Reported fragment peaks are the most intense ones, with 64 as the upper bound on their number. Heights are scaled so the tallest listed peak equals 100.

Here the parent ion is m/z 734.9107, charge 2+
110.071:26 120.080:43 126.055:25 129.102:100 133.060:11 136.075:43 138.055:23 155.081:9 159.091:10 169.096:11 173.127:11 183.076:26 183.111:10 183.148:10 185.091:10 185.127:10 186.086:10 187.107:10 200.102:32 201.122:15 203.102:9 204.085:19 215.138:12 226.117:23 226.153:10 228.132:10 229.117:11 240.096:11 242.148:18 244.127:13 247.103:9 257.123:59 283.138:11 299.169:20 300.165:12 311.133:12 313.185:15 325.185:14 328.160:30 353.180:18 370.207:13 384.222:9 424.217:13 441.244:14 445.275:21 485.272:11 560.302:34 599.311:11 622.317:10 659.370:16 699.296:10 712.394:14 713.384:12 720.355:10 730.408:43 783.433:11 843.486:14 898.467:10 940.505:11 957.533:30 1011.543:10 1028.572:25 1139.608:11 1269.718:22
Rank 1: AQGALANIAVDKANL, probability 0.99
Modified residues: none | Molecular formula: C63H109N19O21 | Monoisotopic mass: 1467.8045 Da | Precursor error: +1.6 ppm | Bond coverage: 10 of 14 | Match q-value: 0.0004 | Protein: HLA class II histocompatibility antigen, DR alpha chain (HLA-DRA, P01903) | Species: Homo sapiens | Observed mass: 1467.807 Da
Labelled peaks: 257.123 is b3, 730.408 is y7, 560.302 is y5, 200.102 is b2, 957.533 is y9, 328.160 is b4, 183.076 is b2-17, 1028.572 is y10, 1269.718 is y13, 445.275 is y4, 299.169 is y3-18, 242.148 is internal-GAL, 659.370 is y6, 313.185 is internal-GALA, 441.244 is b5, 712.394 is y7-18, 843.486 is y8, 424.217 is b5-17, 370.207 is internal-QGAL, 300.165 is a4, 311.133 is b4-17, 713.384 is y7-17, 229.117 is y2-17, 940.505 is y9-17, 240.096 is b3-17, 228.132 is y2-18, 1011.543 is y10-17

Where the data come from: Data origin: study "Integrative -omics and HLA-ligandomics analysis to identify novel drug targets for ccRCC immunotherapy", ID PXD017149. Source species: Homo sapiens. The sample: material: tumor tissue; clinical group: clear cell renal cell carcinoma; extract: HLA class II peptides (Tü39 and L243 immunoprecipitation). The experiment did not involve protease digestion of the sample. The spectra come from LTQ Orbitrap, and fragmentation was by HCD.